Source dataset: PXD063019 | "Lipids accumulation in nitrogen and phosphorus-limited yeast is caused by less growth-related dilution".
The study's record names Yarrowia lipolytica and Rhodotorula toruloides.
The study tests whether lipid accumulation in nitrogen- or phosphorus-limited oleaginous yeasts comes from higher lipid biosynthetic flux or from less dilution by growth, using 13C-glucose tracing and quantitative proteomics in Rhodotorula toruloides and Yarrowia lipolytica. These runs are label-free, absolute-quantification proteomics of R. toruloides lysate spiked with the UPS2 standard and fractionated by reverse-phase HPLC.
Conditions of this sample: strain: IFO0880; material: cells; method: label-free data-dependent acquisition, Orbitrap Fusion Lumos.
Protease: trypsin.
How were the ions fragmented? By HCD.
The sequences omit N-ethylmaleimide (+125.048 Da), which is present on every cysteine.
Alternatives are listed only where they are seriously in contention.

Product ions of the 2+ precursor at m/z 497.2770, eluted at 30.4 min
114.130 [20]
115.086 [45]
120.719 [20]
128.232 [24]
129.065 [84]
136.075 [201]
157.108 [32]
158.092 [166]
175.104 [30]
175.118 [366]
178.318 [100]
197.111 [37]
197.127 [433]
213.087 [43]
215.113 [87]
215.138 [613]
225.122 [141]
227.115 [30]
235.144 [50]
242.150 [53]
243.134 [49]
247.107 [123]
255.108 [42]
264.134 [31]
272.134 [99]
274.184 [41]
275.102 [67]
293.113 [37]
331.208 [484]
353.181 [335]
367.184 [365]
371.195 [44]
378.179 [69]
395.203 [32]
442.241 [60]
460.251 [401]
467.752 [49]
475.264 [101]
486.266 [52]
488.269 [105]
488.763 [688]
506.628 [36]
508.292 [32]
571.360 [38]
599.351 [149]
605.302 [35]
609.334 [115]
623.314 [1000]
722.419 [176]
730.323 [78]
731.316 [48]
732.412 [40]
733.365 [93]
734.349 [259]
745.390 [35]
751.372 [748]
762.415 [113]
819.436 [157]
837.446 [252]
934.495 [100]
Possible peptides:
1. RDITLYGR - 99%
Calculated mass: 992.5403 Da | Share of listed intensity explained: 32% | Cleavages seen: 7 of 7 | Protein's organism: Rhodotorula toruloides | Stretches of unproven order: none
Fragment assignments: 488.763 is precursor-NH3^2, 175.118 is y1, 837.446 is y7, 136.075 is immonium Y, 722.419 is y6, 158.092 is y1-NH3, 819.436 is b7, 599.351 is b5, 609.334 is y5, 762.415 is b6, 488.269 is precursor-H2O^2, 272.134 is b2, 215.113 is y2-NH3, 378.179 is y3-NH3, 486.266 is b4, 255.108 is b2-NH3, 571.360 is a5, 745.390 is b6-NH3, 508.292 is y4, 395.203 is y3, 157.108 is y1-H2O
Probably co-isolated: EIQYEGVR [z=2] - 243.134 is b2, 331.208 is y3, 371.195 is b3, 460.251 is y4, 623.314 is y5, 751.372 is y6